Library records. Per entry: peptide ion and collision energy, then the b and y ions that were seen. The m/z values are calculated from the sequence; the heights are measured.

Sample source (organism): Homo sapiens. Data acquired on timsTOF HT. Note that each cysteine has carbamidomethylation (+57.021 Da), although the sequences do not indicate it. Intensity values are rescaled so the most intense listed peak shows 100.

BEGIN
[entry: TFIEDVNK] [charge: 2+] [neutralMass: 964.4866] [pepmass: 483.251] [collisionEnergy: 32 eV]
249.123, 27% "b2"
261.156, 100% "y2"
360.224, 39% "y3"
475.251, 78% "y4"
604.294, 61% "y5"
717.378, 64% "y6"
864.446, 22% "y7"
END

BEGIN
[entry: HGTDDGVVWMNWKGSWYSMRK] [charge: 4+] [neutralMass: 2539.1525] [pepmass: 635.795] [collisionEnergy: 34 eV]
296.135, 38% "b3"
342.679, 24% "y5(2+)"
484.217, 38% "b9(2+)"
521.286, 18% "y4"
526.189, 43% "b5"
571.792, 27% "y9(2+)"
583.211, 59% "b6"
664.832, 49% "y10(2+)"
682.279, 100% "b7"
684.350, 36% "y5"
721.854, 23% "y11(2+)"
781.348, 82% "b8"
787.374, 40% "y12(2+)"
870.429, 40% "y6"
880.413, 24% "y13(2+)"
929.948, 50% "y14(2+)"
957.461, 25% "y7"
967.427, 24% "b9"
1014.483, 52% "y8"
1142.578, 20% "y9"
1328.657, 21% "y10"
1442.700, 36% "y11"
END

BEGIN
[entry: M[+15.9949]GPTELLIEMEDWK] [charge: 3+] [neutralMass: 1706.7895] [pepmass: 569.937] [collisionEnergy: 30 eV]
333.192, 53% "y2"
448.219, 37% "y3"
475.718, 100% "y7(2+)"
532.207, 43% "b5"
532.260, 43% "y8(2+)"
577.262, 36% "y4"
645.291, 69% "b6"
708.302, 33% "y5"
758.375, 53% "b7"
837.345, 88% "y6"
871.459, 29% "b8"
950.429, 21% "y7"
1000.502, 26% "b9"
1063.513, 55% "y8"
END

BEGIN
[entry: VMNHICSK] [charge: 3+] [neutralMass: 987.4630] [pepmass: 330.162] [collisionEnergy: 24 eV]
234.145, 58% "y2"
322.663, 73% "y5(2+)"
379.684, 98% "y6(2+)"
394.175, 100% "y3"
445.205, 86% "y7(2+)"
482.218, 41% "b4"
507.260, 77% "y4"
644.318, 67% "y5"
758.361, 86% "y6"
END

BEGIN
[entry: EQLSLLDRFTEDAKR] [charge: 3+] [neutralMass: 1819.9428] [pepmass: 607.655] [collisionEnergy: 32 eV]
258.108, 23% "b2"
371.193, 20% "b3"
374.251, 27% "y3"
489.278, 15% "y4"
511.773, 29% "y8(2+)"
569.286, 41% "y9(2+)"
618.321, 39% "y5"
625.828, 42% "y10(2+)"
682.370, 38% "y11(2+)"
719.368, 10% "y6"
725.886, 100% "y12(2+)"
782.428, 63% "y13(2+)"
846.457, 21% "y14(2+)"
END

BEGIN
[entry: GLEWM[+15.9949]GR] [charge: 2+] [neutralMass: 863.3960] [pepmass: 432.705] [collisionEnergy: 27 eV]
232.140, 19% "y2"
379.176, 65% "y3"
486.235, 15% "b4"
565.255, 81% "y4"
690.292, 9% "b6"
694.298, 100% "y5"
END